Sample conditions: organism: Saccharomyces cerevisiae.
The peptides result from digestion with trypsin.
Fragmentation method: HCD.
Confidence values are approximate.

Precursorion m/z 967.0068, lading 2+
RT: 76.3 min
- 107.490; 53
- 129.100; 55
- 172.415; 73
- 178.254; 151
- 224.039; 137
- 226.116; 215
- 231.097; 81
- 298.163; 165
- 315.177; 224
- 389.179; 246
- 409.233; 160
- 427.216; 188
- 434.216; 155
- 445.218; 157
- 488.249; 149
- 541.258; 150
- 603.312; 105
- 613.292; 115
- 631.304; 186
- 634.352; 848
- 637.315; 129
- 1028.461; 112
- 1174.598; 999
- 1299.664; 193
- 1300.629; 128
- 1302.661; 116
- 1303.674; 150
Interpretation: LTTEWKPESQVPQYVK (low)
Neutral mass: 1931.999 Da
Peak labels: 231.097 is int(TE), 389.179 is int(PQY), 427.216 is b4-H2O, 488.249 is int(VPQY), 541.258 is int(PESQV), 603.312 is a5, 613.292 is b5-H2O, 631.304 is b5, 634.352 is y5, 1174.598 is y10, 1299.664 is b11